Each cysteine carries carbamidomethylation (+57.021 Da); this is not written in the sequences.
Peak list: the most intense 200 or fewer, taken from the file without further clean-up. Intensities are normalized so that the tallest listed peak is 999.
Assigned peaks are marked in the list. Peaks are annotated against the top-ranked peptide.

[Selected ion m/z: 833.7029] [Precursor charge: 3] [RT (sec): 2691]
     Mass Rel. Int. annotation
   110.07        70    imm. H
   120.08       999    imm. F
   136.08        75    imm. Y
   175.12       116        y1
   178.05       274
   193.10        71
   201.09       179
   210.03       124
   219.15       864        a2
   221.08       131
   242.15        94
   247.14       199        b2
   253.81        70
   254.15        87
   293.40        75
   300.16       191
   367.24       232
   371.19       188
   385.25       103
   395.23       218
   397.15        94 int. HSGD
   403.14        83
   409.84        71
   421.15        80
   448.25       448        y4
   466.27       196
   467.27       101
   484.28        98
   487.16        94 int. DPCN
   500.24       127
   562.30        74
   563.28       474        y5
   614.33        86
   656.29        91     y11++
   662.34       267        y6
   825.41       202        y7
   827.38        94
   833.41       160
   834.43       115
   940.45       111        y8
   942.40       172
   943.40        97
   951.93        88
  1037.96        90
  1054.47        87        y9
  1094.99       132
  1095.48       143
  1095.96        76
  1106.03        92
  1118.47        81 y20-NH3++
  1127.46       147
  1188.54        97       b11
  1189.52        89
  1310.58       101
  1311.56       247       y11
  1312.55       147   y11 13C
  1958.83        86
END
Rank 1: FVDGLM(+15.99)IHSGDPCNDYVN(+0.98)TATR
How sure: 90%
Close rivals: none found
Formula: C105H159N29O38S2; Calculated monoisotopic mass: 2498.0842 Da; Intensity explained: 51%; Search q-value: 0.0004; Measured neutral mass: 2498.087 Da

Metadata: Cleavage enzyme: trypsin. Instrument used: Q Exactive. Fragmentation used: HCD.